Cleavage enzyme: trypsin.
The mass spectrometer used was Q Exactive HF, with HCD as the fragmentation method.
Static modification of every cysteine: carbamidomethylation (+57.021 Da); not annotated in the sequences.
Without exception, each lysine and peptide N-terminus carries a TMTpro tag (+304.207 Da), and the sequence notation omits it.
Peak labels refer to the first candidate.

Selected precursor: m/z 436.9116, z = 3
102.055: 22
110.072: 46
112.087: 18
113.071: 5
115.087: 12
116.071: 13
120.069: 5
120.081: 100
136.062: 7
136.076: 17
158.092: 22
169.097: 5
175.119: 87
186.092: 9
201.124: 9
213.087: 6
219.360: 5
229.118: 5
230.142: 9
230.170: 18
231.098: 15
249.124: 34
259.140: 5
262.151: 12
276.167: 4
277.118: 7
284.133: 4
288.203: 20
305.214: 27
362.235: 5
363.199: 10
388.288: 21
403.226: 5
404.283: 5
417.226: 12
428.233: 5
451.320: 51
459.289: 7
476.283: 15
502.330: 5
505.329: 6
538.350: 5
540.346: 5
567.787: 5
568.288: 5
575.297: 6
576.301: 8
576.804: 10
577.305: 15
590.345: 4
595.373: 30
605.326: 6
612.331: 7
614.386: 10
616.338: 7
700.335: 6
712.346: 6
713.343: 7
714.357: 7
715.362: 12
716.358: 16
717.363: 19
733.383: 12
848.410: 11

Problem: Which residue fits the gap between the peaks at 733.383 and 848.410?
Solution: A gap of 115.027 fits aspartate (D), residue mass 115.027.

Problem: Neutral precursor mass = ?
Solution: 1307.713 Da, which is the difference m/z − 1.00728 multiplied by 3.

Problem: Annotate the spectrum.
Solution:
- 175.12: y1
- 305.21: cleaved tag
- 158.09: y1-NH3
- 102.06: imm. E
- 112.09: imm. R-NH3
- 716.36: y7-NH3
- 476.28: y4
- 733.38: y7
- 417.23: b5^2+
- 848.41: y8
- 363.20: y3
- 616.34: b3-NH3
- 605.33: y5
- 259.14: y2-NH3
- 276.17: y2

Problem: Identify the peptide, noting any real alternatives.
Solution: RDGAELSTR, probability 0.99